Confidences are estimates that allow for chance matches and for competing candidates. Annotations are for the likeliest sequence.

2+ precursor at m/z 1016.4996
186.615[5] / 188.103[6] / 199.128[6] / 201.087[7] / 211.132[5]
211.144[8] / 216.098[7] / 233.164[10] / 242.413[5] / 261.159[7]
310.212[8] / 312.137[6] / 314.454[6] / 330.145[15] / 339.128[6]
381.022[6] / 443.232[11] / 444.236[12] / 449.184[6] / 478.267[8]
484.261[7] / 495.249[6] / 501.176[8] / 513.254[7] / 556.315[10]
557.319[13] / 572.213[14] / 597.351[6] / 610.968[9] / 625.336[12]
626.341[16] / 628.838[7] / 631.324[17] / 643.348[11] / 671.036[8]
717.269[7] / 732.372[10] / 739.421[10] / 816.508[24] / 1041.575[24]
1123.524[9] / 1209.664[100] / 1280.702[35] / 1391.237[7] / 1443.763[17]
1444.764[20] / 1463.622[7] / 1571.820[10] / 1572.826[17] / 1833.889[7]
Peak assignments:
- y(11), 1209.664
- y(12), 1280.702
- y(9), 1041.575
- y(13) M+1, 1444.764
- y(5), 631.324
- y(15) M+1, 1572.826
- y(13), 1443.763
- b(4), 330.145
- b(7)-NH3, 572.213
- y(15), 1571.820
- y(6), 732.372
- internal PL, 211.144
- b(6)-NH3, 501.176
- internal PLV, 310.212
- b(2), 216.098
- a(2), 188.103
Best match: NTGGMGAYAPAPLVTPEVMR
Certainty: 90%
Other contenders: none
Chemical formula: C88H142N24O27S2 | Theoretical neutral mass: 2030.9918 Da | Precursor mass error: -3.5 ppm | Share of listed intensity explained: 52% | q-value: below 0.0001 | From protein: Phosphoribosylamine--glycine ligase (purD, Q8KBV8) | Protein positions: 228-247 | Organism: Chlorobaculum tepidum

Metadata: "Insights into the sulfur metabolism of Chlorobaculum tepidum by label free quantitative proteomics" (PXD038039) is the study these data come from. The sample was obtained from Chlorobaculum tepidum TLS. Sample conditions: material: whole cell lysate; time: 40 hours post incubation. enzyme=trypsin. These are HCD spectra.